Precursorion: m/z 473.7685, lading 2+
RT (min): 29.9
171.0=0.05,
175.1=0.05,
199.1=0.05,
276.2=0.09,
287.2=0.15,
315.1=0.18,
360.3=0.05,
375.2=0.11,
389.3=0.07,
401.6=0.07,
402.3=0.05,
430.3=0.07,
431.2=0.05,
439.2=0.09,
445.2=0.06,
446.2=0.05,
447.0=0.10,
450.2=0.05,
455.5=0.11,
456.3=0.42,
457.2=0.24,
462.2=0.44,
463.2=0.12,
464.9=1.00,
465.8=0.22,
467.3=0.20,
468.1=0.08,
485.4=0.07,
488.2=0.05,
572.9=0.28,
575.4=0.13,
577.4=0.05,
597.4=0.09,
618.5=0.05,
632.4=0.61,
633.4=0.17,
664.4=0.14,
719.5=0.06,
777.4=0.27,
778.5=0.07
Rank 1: GSGLGLSVTR
ID confidence: very strong
Modified residues: none | Elemental formula: C39H71N13O14 | Calculated mass: 945.5243 Da | Matched intensity: 55% | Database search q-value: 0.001 | Observed mass: 945.522 Da
Labelled peaks: 175.1 = y1, 276.2 = y2, 287.2 = a4, 315.1 = b4, 375.2 = y3, 401.6 = y8^2, 462.2 = y4, 463.2 = y4 13C, 464.9 = precursor-H2O^2, 467.3 = b6-H2O, 468.1 = b6-H2O 13C, 485.4 = b6, 575.4 = y5, 632.4 = y6, 633.4 = y6 13C

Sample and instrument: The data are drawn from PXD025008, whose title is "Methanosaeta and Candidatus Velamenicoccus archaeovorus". Conditions of this sample: run type: fraction series; organism: Methanosaeta and Candidatus Velamenicoccus archaeovorus (enrichment culture); material: cells; medium: methanogenic medium with limonene as carbon source; fraction: gel slice 01. Proteins were cut into peptides with trypsin. Instrument = LTQ Orbitrap Velos; fragmentation = CID. Fragment tolerance: 0.5 m/z.